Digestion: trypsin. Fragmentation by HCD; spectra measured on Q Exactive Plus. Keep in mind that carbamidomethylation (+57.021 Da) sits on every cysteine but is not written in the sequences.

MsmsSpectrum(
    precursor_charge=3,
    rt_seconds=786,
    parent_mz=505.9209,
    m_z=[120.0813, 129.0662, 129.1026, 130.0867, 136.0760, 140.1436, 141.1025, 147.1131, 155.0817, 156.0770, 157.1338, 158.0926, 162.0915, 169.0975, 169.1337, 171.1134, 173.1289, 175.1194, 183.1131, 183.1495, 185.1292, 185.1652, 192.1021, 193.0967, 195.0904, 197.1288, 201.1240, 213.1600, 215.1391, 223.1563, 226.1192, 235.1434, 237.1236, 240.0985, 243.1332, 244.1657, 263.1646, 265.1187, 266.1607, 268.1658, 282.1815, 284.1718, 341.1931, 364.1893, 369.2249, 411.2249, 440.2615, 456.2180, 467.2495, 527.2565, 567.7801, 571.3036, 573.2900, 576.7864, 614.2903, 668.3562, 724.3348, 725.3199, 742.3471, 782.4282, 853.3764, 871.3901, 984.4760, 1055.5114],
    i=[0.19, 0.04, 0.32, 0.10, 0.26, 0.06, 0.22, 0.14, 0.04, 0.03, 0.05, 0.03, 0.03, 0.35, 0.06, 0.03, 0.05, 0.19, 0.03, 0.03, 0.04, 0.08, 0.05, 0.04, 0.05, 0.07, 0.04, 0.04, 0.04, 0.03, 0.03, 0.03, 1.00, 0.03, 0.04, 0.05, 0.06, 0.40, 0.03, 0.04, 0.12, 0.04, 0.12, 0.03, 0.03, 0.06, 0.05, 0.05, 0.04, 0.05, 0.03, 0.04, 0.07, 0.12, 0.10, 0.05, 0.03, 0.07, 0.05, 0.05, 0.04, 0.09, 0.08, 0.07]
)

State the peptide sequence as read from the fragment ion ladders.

A neutral mass of 1514.741 Da follows from the precursor at m/z 505.9209 with charge 3+.

The y ladder begins at 19.018 (water plus a proton) and is read from the C-terminus:
y1 147.1131: +128.0953 = K
y2 284.1718: +137.0587 = H
y3 341.1931: +57.0213 = G
y4 456.2180: +115.0249 = D
y5 527.2565: +71.0385 = A
y6 614.2903: +87.0338 = S
y7 742.3471: +128.0568 = Q
y8 871.3901: +129.0430 = E
y9 984.4760: +113.0859 = L/I
y10 1055.5114: +71.0354 = A
End of the y ladder to MH+: 460.24 = an unread stretch

b series, N-terminal residue first, counted from a proton (1.007):
b2 265.1187: +264.1114 = maybe T + Y; order not shown
b3 364.1893: +99.0706 = V

The complement of y 1055.5114 lies 97.05 from b 364.1893: P

Together the steps give [264.1114 Da]VPALEQSADGHK, with each open stretch written as its mass. Mass does not tell L from I, so L stands for either.

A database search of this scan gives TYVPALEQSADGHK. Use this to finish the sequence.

- TY: calculated 264.111, observed 264.1114
Its calculated mass is 1514.737 Da, and the precursor gives 1514.741.

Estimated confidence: firm, 99%
Fragment ions: 237.1236 is a2; 265.1187 is b2; 169.0975 is int(PA); 129.1026 is y1-H2O; 136.0760 is immonium Y; 141.1025 is int(PA-CO); 147.1131 is y1; 341.1931 is y3; 576.7864 is y11(2+); 282.1815 is int(PAL); 614.2903 is y6; 130.0867 is y1-NH3; 871.3901 is y8; 984.4760 is y9; 197.1288 is int(VP); 1055.5114 is y10; 725.3199 is y7-NH3; 411.2249 is int(PALE); 169.1337 is int(VP-CO); 742.3471 is y7; 157.1338 is int(AL-CO); 527.2565 is y5; 456.2180 is y4; 215.1391 is int(LE-CO); 268.1658 is int(VPA); 185.1292 is int(AL); 853.3764 is y8-H2O; 284.1718 is y2; 243.1332 is int(LE); 266.1607 is y2-H2O; 364.1893 is b3; 724.3348 is y7-H2O; 567.7801 is y11-H2O(2+)
Looks chimeric with: IVAERPGTNSTGPAPMAPPR, 4+, precursor 505.52. Ions: 175.1194 is y1; 213.1600 is b2; 369.2249 is y3; 440.2615 is y4; 571.3036 is y5; 668.3562 is y6